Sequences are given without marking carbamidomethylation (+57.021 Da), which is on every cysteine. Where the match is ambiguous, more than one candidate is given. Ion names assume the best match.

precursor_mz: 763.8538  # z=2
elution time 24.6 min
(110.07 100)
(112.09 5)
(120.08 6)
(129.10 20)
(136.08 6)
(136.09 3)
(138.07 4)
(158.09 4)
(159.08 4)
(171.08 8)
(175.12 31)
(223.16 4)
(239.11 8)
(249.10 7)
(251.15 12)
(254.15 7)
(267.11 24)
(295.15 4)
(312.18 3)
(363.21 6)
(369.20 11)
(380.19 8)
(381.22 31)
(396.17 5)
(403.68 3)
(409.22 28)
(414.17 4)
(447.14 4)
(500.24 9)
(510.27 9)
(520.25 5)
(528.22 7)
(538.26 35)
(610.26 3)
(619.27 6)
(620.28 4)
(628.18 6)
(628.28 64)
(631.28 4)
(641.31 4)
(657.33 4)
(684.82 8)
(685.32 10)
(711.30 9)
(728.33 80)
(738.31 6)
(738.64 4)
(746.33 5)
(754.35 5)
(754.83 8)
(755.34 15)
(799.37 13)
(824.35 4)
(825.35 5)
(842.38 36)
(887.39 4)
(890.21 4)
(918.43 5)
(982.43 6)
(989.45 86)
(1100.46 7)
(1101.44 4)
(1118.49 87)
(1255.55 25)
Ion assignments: y1 +R (175.12) | y2 +H (312.18) | y3 +G (369.20) | y4 +M (500.24) | y5 +M (631.28) | y6 +P (728.33) | y7 +N (842.38) | y8 +F (989.45) | y9 +E (1118.49) | y10 +H (1255.55) | y10²⁺ (628.28) | y11²⁺ +L (684.82) | b2 +AS (159.08) | b4 +LH (409.22) | b5 +E (538.26) | b7 +FN (799.37) | y1-NH3 (158.09) | y2-NH3 (295.15) | y6-NH3 (711.30) | y7-NH3 (825.35) | y10-H2O²⁺ (619.27) | b3-H2O (254.15) | b5-H2O (520.25) | a4 (381.22) | a5 (510.27) | precursor-NH3²⁺ (755.34) | internal LH-CO (223.16) | internal HE-CO (239.11) | internal HE-H2O (249.10) | internal LH (251.15) | internal HE (267.11) | internal LHE (380.19) | imm. H (110.07) | imm. R-NH3 (112.09) | imm. F (120.08) | y11²⁺ 13C (685.32)
Sequence: ASLHEFNPMMGHR 0.99
Formula: C65H99N21O18S2
Intensity explained: 84%
Observed mass: 1525.693 Da
Order not fixed by the main ion series: A1-S2

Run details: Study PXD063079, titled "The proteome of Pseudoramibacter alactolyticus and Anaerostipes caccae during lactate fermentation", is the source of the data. The study covers Anaerostipes caccae and Pseudoramibacter alactolyticus. Conditions of this sample: material: cells; time: mid-exponential phase. The proteins were cleaved with trypsin. Acquisition details: instrument Q Exactive, fragmentation HCD.